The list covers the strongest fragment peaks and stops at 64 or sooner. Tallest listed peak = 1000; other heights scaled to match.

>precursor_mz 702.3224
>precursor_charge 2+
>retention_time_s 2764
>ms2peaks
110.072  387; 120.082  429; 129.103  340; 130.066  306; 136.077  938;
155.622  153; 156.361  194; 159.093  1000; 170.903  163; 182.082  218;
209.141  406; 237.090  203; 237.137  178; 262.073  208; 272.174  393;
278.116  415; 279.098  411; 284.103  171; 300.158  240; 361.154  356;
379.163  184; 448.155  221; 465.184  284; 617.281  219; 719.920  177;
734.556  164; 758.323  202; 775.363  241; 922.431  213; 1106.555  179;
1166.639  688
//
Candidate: YNTIDPAFWNY
Confidence: high, 99%
Molecular formula: C68H86N14O19
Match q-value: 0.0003
Protein match: Uncharacterized protein (C3Y92_19235, A0A4P6HQ54)
Position in protein: 216-226
Measured neutral mass: 1402.630 Da
Order taken from the database: Y1-N2, I4-A7, W9-N10
Ions assigned:
120.082	immonium F
136.077	immonium Y
159.093	immonium W
182.082	y1
278.116	b2
279.098	y2-NH3
361.154	b3-H2O
379.163	b3
465.184	y3-NH3
775.363	b7
922.431	b8

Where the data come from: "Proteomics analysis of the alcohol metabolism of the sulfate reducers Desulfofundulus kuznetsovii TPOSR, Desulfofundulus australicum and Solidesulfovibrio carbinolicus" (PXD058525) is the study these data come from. Sample details: material: cells; genotype: wild type; treatment: electron donor: methanol; dose: 20 mM; medium: sulfate basal medium with cobalt and vitamin B12; time: mid-exponential phase. Proteolysis was carried out with trypsin. Mass spectrometer: Orbitrap Exploris 480. Fragmentation method: HCD.